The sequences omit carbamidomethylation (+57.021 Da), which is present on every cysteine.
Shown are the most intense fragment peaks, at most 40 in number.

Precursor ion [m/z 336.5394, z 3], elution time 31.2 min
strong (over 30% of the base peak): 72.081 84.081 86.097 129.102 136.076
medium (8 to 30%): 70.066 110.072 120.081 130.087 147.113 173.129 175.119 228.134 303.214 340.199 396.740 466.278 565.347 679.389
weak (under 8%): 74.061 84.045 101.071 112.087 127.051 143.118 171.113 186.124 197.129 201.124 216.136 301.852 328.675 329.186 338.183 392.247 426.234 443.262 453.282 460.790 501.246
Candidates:
1. SKINVYKR (99%)
Chemical formula: C45H78N14O12; Calculated monoisotopic mass: 1006.5924 Da; Precursor error: +4.0 ppm; Backbone bonds with an ion: 7 of 7; Protein: Nucleolar protein 16 (NOP16, Q9Y3C1); Position in protein: 150-157; Neutral mass: 1006.596 Da
Marked peaks: 175.119 = y1 | 303.214 = y2 | 466.278 = y3 | 565.347 = y4 | 679.389 = y5 | 340.199 = y5²⁺ | 396.740 = y6²⁺ | 460.790 = y7²⁺ | 216.136 = b2 | 443.262 = b4 | 426.234 = b4-NH3 | 228.134 = internal IN | 72.081 = immonium V | 84.081 = immonium K-NH3 | 86.097 = immonium L/I | 112.087 = immonium R-NH3 | 136.076 = immonium Y

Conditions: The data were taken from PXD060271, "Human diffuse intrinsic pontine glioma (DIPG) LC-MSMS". The biological material was derived from Homo sapiens. Proteins were subjected to digestion with trypsin. Setup: Q Exactive HF, HCD.